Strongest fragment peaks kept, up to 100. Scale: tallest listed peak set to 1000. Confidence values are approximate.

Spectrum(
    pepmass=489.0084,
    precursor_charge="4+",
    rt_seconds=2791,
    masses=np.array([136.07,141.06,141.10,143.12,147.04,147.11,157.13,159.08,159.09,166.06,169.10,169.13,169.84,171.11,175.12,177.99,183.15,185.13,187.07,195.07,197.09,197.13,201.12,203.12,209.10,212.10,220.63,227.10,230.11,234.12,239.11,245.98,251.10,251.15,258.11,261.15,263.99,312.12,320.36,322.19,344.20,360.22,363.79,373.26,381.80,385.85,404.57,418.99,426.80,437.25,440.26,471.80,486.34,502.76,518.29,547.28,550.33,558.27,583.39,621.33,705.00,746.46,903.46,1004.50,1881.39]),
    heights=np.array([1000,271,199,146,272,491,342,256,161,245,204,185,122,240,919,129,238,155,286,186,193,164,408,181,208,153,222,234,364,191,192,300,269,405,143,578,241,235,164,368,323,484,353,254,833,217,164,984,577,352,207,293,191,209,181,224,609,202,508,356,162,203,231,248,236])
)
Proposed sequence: IHAIEGVTQTDTHLVYR (99%)
Modified residues: none | Chemical formula: C86H137N25O27 | Theoretical neutral mass: 1952.0116 Da | Mass error: -3.6 ppm | Neutral mass: 1952.004 Da
Interpreted peaks: 175.12 y1 | 437.25 y3 | 550.33 y4 | 344.20 y5^2 | 903.46 y7 | 1004.50 y8 | 502.76 y8^2 | 251.15 b2 | 322.19 b3 | 621.33 b6 | 558.27 y9-NH3^2 | 136.07 immonium Y

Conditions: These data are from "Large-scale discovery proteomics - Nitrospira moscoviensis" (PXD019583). The sample material stems from Nitrospira moscoviensis. Sample details: run type: fraction series; strain: M-1; genome: NZ_CP011801.1; material: cells; medium: NOB mineral salts medium with nitrite; setting: membrane bioreactor, steady state; extract: soluble protein fraction, high pH reversed-phase fractionated; fraction: high pH fraction 3. Proteins were subjected to digestion with trypsin. Acquisition was done on Q Exactive.